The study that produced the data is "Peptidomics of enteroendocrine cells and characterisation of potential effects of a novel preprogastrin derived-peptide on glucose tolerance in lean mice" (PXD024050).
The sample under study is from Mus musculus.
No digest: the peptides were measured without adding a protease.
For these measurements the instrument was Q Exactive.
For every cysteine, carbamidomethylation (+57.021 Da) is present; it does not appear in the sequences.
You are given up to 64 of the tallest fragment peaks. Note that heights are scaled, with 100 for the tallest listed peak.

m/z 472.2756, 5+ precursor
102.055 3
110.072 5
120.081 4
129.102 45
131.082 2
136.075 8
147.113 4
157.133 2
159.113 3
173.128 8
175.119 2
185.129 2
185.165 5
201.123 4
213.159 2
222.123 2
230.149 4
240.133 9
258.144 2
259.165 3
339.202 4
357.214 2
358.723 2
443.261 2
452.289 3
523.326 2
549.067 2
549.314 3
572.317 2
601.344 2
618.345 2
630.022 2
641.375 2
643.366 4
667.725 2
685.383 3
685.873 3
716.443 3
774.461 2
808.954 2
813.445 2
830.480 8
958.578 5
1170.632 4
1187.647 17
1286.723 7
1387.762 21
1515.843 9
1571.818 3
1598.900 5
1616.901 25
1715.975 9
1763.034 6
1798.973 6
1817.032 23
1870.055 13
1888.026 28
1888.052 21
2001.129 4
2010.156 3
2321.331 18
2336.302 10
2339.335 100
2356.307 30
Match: EKVLATVTKTVGGDKNGGTRVVK
Confidence: 99%
Runners-up: nothing close
Mods: none; Chemical formula: C101H181N31O33; Matched intensity: 54%; Bond coverage: 15 of 22; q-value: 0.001; Protein: Large ribosomal subunit protein eL6 (Rpl6, P47911); Residues: 94-116; Neutral mass: 2356.342 Da
Peak assignments:
- a1, 102.055
- y1-18, 129.102
- y1, 147.113
- internal LA-28, 157.133
- y3^2, 173.128
- internal LA, 185.129
- internal VL-28, 185.165
- internal TV, 201.123
- internal VL, 213.159
- a2, 230.149
- b2-18, 240.133
- b2, 258.144
- b3-18, 339.202
- b3, 357.214
- y7^2, 358.723
- b4-18, 452.289
- b5-18, 523.326
- y19^3, 630.022
- y20^3, 667.725
- y14-18^2, 685.383
- y14-17^2, 685.873
- y7, 716.443
- y16^2, 808.954
- y8-17, 813.445
- y8, 830.480
- y9, 958.578
- y12-17, 1170.632
- y12, 1187.647
- y13, 1286.723
- y14, 1387.762
- y15, 1515.843
- y16-18, 1598.900
- y16, 1616.901
- y17, 1715.975
- y18, 1817.032
- y19-18, 1870.055
- y19, 1888.052
- y20, 2001.129